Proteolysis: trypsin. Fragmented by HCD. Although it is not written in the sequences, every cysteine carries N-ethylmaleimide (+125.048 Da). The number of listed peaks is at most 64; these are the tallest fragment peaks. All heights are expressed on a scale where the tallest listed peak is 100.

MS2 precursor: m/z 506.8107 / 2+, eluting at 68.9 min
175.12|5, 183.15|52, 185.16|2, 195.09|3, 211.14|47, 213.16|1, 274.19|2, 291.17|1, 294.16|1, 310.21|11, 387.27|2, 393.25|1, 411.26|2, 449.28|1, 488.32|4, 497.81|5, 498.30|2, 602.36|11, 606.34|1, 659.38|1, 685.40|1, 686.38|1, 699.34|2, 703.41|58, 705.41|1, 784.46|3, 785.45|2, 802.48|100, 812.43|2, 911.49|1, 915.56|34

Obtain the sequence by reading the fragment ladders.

Precursor (2+) at m/z 506.8107: neutral mass 1011.607 Da.

y fragments, read from the C-terminus, starting with one water and one proton (19.018):
y1 175.12: +156.10 = R
y2 274.19: +99.07 = V
y3 387.27: +113.08 = L/I
y4 488.32: +101.05 = T
y5 602.36: +114.04 = N
y6 703.41: +101.05 = T
y7 802.48: +99.07 = V
y8 915.56: +113.08 = L/I
Final y -> MH+: 97.05 = P

Take a proton (1.007) as the start and read the b series from the N-terminus:
b2 211.14: +210.13 = maybe L/I + P; order not shown
b3 310.21: +99.07 = V
b4 411.26: +101.05 = T

Result: PLVTNTLVR, 1011.608 Da (calculated). The masses do not tell L from I, so that choice is not read from the ladders.

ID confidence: 99%
Matched peaks: 175.12 y1; 274.19 y2; 387.27 y3; 488.32 y4; 602.36 y5; 703.41 y6; 802.48 y7; 915.56 y8; 211.14 b2; 310.21 b3; 411.26 b4; 685.40 y6-H2O; 686.38 y6-NH3; 784.46 y7-H2O; 785.45 y7-NH3; 449.28 y8-H2O²⁺; 393.25 b4-H2O; 183.15 a2; 497.81 precursor-H2O²⁺; 498.30 precursor-NH3²⁺; 185.16 internal LV-CO; 213.16 internal LV